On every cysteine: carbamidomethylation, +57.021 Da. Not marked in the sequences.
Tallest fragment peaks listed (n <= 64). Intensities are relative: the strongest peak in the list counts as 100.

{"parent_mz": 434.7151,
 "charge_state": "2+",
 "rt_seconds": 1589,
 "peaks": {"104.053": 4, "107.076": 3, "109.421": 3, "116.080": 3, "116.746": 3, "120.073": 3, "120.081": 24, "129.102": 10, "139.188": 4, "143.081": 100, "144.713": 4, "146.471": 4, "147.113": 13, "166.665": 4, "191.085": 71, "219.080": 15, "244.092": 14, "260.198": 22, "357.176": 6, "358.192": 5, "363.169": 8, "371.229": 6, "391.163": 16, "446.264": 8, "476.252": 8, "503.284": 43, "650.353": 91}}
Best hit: SMFGGELK, probability 99%
Modifications: none
Calculated monoisotopic mass: 867.4160 Da
Error: -0.5 ppm
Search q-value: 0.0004
Protein: UPF0145 protein FEAC_18460 (FEAC_18460, A0A0D8FVT5)
Residues: 41-48
Measured neutral mass: 867.416 Da
Residues whose order the peaks leave open: S1-M2, G5-E6
Peaks accounted for: {"147.113": "y1", "260.198": "y2", "446.264": "y4", "503.284": "y5", "650.353": "y6", "219.080": "b2", "129.102": "y1-H2O", "371.229": "y3-H2O", "191.085": "a2", "244.092": "internal GGE", "357.176": "internal GGEL", "391.163": "internal FGGE", "104.053": "imm. M", "120.081": "imm. F"}

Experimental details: Organism of origin: Ferrimicrobium acidiphilum DSM 19497. The sample: strain: DSM 19497; material: cells. Digestion of the proteins employed trypsin. The spectra come from Orbitrap Fusion, and fragmentation was by HCD.